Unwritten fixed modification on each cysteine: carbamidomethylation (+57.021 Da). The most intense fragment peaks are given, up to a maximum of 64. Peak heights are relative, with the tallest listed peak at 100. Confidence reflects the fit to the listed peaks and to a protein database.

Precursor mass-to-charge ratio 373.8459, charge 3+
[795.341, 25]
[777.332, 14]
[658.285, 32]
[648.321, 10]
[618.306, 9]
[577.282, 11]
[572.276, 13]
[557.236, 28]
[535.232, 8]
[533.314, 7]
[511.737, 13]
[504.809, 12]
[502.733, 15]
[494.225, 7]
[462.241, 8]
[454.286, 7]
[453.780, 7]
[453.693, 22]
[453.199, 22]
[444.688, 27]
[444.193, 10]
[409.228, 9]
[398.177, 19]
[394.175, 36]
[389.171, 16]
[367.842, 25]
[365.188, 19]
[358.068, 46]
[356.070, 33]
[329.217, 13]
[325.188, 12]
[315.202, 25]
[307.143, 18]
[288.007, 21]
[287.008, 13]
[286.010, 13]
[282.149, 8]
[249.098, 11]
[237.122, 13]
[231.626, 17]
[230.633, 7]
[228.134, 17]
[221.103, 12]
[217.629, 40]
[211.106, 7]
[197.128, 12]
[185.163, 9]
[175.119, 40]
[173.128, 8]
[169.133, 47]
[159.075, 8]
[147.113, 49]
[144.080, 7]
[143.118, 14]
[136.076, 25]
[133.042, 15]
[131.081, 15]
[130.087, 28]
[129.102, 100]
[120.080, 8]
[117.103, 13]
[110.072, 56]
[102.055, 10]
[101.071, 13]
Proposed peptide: NLHPTYSCK
Match confidence: 99%
Matched intensity: 39%
Bonds covered: 7 of 8
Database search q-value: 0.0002
From protein: Thyroid hormone receptor alpha (Thra, P63058)
Residues the ladder does not order: N1-L2
Assignments:
[795.341, 25] "none"
[777.332, 14] "none"
[658.285, 32] "y5"
[648.321, 10] "none"
[618.306, 9] "none"
[577.282, 11] "none"
[572.276, 13] "none"
[557.236, 28] "y4"
[535.232, 8] "none"
[533.314, 7] "none"
[511.737, 13] "none"
[504.809, 12] "none"
[502.733, 15] "none"
[494.225, 7] "none"
[462.241, 8] "b4"
[454.286, 7] "none"
[453.780, 7] "none"
[453.693, 22] "none"
[453.199, 22] "none"
[444.688, 27] "none"
[444.193, 10] "none"
[409.228, 9] "none"
[398.177, 19] "none"
[394.175, 36] "y3"
[389.171, 16] "none"
[367.842, 25] "parent-18^3+"
[365.188, 19] "b3"
[358.068, 46] "none"
[356.070, 33] "none"
[329.217, 13] "none"
[325.188, 12] "none"
[315.202, 25] "none"
[307.143, 18] "y2"
[288.007, 21] "none"
[287.008, 13] "none"
[286.010, 13] "none"
[282.149, 8] "b5^2+"
[249.098, 11] "none"
[237.122, 13] "none"
[231.626, 17] "b4^2+"
[230.633, 7] "none"
[228.134, 17] "b2"
[221.103, 12] "none"
[217.629, 40] "none"
[211.106, 7] "b2-17"
[197.128, 12] "none"
[185.163, 9] "none"
[175.119, 40] "none"
[173.128, 8] "none"
[169.133, 47] "none"
[159.075, 8] "none"
[147.113, 49] "y1"
[144.080, 7] "none"
[143.118, 14] "none"
[136.076, 25] "imm. Y"
[133.042, 15] "imm. C(cam)"
[131.081, 15] "none"
[130.087, 28] "y1-17"
[129.102, 100] "y1-18"
[120.080, 8] "none"
[117.103, 13] "none"
[110.072, 56] "imm. H"
[102.055, 10] "none"
[101.071, 13] "none"

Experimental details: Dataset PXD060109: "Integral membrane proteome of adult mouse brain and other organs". The sample was sourced from Mus musculus. Conditions of this sample: genotype: wild type; material: lung; extract: integral membrane fraction (carbonate-extracted); time: adult. The protease here was trypsin.